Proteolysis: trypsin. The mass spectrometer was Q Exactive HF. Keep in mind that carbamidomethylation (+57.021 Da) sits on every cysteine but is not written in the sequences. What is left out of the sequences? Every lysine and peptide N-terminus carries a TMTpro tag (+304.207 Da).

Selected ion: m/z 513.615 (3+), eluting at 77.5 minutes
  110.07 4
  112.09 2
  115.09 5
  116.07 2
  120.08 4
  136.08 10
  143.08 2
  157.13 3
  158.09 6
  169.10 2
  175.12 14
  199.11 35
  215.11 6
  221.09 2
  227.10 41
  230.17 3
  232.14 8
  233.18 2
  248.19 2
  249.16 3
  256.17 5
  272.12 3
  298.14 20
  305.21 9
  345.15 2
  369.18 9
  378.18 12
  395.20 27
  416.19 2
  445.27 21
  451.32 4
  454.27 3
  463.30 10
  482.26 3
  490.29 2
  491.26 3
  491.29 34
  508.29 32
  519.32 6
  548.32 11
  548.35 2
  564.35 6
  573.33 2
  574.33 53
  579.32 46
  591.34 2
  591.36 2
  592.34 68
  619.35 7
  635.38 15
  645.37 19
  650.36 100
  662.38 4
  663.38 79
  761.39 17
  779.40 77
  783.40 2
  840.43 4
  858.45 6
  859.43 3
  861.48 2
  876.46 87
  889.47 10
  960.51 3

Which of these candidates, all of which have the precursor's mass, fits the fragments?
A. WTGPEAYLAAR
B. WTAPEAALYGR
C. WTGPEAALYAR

B fits best. A count of matched b and y ions gives 3 for A, 13 for B and 3 for C.

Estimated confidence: 0.99
Interpreted peaks: 112.09 -> imm R-NH3, 115.09 -> int AA-CO, 136.08 -> imm Y, 143.08 -> int AA, 158.09 -> y1-NH3, 169.10 -> int AP, 175.12 -> y1, 199.11 -> int PE-CO, 215.11 -> y2-NH3, 221.09 -> int YG, 227.10 -> int PE, 232.14 -> y2, 256.17 -> int AAL, 272.12 -> int EAA, 298.14 -> int APE, 305.21 -> intact tag, 369.18 -> int APEA, 378.18 -> y3-NH3, 395.20 -> y3, 463.30 -> a1, 482.26 -> int PEAAL, 491.26 -> y4-NH3, 491.29 -> b1, 508.29 -> y4, 564.35 -> a2, 574.33 -> b2-H2O, 579.32 -> y5, 592.34 -> b2, 635.38 -> a3, 645.37 -> b3-H2O, 650.36 -> y6, 663.38 -> b3, 761.39 -> y7-H2O, 779.40 -> y7, 858.45 -> y8-H2O, 859.43 -> y8-NH3, 861.48 -> a5, 876.46 -> y8, 889.47 -> b5, 960.51 -> b6